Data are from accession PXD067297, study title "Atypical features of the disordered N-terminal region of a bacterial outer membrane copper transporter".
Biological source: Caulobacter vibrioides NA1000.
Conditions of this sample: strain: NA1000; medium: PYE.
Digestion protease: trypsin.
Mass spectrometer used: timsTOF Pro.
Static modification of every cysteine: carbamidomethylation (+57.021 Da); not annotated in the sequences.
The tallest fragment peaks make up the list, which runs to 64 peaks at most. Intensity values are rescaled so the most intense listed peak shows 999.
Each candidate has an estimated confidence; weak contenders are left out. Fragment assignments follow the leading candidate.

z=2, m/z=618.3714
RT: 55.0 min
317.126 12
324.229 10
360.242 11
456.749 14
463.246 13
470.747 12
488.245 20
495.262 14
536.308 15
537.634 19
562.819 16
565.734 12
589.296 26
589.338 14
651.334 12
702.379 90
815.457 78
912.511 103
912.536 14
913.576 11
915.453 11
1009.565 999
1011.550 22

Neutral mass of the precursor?
M = (m/z − 1.00728) × 2 = 1234.728 Da.

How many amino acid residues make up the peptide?
11 residues long.

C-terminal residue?
That is arginine (R).

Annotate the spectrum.
y5 = 589.296, y6 = 702.379, y7 = 815.457, y8 = 912.511, y9 = 1009.565, b3 = 324.229, int PPILD = 536.308, int PPILDD = 651.334

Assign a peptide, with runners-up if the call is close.
LLPPILDDLAR
Conf.: 99%

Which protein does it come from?
PDZ domain family protein (CCNA_00150, A0A0H3C2W3), residues 213 to 223.

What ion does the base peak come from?
At m/z 1009.565: y9, corresponding to the last 9 residues (PPILDDLAR), charge 1+.

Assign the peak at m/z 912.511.
m/z 912.511 = y8; the last 8 residues (PILDDLAR), charge 1+.